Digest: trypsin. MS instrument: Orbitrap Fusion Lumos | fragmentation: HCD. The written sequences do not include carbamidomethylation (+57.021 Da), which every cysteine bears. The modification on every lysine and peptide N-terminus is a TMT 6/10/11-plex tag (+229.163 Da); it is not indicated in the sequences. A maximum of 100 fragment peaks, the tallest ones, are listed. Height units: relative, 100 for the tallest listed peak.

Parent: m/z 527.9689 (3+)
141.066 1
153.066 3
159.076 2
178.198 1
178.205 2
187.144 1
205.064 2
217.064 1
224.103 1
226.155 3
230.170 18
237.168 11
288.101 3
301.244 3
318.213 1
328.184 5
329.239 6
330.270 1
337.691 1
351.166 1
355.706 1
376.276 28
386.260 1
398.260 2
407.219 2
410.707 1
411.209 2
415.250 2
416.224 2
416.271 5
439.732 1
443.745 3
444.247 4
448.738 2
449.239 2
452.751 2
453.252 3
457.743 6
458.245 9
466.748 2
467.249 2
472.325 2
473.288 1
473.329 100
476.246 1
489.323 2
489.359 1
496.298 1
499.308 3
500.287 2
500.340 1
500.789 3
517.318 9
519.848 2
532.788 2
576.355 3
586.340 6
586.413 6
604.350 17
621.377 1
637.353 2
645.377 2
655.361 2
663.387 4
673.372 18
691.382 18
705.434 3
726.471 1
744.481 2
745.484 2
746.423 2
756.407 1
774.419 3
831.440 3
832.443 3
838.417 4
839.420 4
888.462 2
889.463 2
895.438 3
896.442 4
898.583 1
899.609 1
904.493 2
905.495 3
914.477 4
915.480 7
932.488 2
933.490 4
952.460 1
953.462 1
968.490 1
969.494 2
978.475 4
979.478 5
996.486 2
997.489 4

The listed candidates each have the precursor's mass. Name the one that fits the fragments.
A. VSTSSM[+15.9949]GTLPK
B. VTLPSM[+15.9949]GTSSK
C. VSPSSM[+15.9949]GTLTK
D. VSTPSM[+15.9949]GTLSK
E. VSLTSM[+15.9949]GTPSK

Result: A, VSTSSM[+15.9949]GTLPK.

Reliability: 99%
Peak labels: 141.066 is GT-H2O internal, 159.076 is GT internal, 205.064 is M[+15.9949]G internal, 230.170 is tag ion, 237.168 is y2++, 301.244 is a1, 329.239 is b1, 376.276 is y1, 398.260 is b2-H2O, 416.271 is b2, 473.329 is y2, 489.323 is a3, 499.308 is b3-H2O, 517.318 is b3, 576.355 is a4, 586.340 is b4-H2O, 586.413 is y3, 604.350 is b4, 663.387 is a5, 673.372 is b5-H2O, 691.382 is b5, 726.471 is y5-H2O, 744.481 is y5, 774.419 is b6-CH4SO, 831.440 is b7-CH4SO, 832.443 is b7-CH4SO isotope, 838.417 is b6, 839.420 is b6 isotope, 895.438 is b7, 932.488 is b8-CH4SO, 968.490 is a8, 978.475 is b8-H2O, 996.486 is b8